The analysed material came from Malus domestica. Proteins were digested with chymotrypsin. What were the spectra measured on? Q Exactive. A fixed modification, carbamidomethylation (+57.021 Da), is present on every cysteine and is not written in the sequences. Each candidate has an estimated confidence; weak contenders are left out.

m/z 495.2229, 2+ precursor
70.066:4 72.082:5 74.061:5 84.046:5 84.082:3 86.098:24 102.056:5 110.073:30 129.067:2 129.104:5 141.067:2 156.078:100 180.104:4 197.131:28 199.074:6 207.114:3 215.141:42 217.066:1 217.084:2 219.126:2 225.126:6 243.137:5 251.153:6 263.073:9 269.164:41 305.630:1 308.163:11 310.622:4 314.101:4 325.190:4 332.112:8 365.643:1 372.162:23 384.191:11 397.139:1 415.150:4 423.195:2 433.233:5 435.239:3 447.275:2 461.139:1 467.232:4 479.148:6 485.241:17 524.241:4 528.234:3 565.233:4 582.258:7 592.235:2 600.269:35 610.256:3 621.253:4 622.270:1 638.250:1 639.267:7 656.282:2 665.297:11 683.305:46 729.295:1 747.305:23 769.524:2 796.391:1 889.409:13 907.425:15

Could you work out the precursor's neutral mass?
988.431 Da. Working: subtract the proton mass 1.00728 from the m/z, then multiply by 2.

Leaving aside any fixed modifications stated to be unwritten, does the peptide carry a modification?
The answer is yes: oxidation on M3.

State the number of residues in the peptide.
Residue count: 8.

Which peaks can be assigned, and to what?
156.078 y1
269.164 y2
384.191 y3
485.241 y4
600.269 y5
747.305 y6
243.137 b2
251.153 y2-H2O
467.232 y4-H2O
582.258 y5-H2O
683.305 y6-CH4SO
729.295 y6-H2O
796.391 y7-CH4SO
225.126 b2-H2O
372.162 b3-H2O
102.056 a1
215.141 a2
199.074 int(DT-H2O)
217.084 int(DT)
263.073 int(M[Oxidation]D)
314.101 int(DTD-H2O)
332.112 int(DTD)
479.148 int(M[Oxidation]DTD)
74.061 T immonium
84.046 E-H2O immonium
86.098 L/I immonium
110.073 H immonium

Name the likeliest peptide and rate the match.
ELM[Oxidation]DTDLH (prob. 0.99)

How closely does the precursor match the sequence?
The error is +14.2 ppm, given a calculated m/z of 495.2159.

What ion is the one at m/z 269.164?
It is y2 at m/z 269.164: the last 2 residues (LH), charge 1+.

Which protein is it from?
Mitogen-activated protein kinase (DVH24_017583, A0A498KDR1), residues 152 to 159; number of other genes with the same peptide: 11.

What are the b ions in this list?
b2.